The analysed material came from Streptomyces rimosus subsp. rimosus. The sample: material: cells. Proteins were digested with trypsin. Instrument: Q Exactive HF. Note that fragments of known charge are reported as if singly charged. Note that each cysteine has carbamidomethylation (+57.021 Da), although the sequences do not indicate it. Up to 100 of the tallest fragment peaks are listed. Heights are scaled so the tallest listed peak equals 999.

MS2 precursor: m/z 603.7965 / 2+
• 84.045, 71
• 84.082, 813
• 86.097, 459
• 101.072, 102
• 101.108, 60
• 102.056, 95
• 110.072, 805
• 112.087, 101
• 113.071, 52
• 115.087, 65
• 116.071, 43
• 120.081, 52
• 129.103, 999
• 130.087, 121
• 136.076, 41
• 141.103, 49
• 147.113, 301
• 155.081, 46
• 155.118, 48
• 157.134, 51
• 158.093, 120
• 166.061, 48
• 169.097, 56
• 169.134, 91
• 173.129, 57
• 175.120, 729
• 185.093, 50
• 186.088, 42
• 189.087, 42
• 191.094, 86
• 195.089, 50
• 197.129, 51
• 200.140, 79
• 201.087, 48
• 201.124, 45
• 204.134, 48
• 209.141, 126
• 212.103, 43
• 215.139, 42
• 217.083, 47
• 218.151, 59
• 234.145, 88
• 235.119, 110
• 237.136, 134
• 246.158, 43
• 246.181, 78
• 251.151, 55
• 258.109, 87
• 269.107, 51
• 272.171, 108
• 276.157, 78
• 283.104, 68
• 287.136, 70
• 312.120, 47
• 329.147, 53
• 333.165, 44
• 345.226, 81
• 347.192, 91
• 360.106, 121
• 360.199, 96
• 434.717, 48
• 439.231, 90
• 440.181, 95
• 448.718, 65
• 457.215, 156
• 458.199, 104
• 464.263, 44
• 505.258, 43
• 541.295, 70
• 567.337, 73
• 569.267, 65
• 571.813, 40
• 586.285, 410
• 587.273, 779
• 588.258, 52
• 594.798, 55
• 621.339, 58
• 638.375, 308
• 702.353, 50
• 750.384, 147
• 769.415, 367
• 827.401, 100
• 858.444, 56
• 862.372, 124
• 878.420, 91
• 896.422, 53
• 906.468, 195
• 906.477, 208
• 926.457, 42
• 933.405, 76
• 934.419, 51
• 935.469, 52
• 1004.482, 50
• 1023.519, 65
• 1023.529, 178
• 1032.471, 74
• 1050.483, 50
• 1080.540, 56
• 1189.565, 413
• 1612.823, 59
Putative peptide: RANDEFEAVR (90%)
Chemical formula: C50H79N17O18
Error: -0.4 ppm
Bonds covered: 6 of 9
Protein match: site-specific DNA-methyltransferase (adenine-specific) (SRIMR7_20875, A0ABY3Z3A6)
Stretches of unproven order: A2-D4, F6-E7
What each peak is:
- 84.045: imm. E-H2O
- 102.056: imm. E
- 112.087: imm. R-NH3
- 120.081: imm. F
- 158.093: y1-NH3
- 175.120: y1
- 345.226: y3
- 440.181: b4-NH3
- 457.215: b4
- 458.199: b8-H2O^2
- 594.798: parent-H2O^2
- 621.339: y5
- 750.384: y6
- 862.372: b7
- 933.405: b8
- 1004.482: a9
- 1032.471: b9
- 1050.483: y9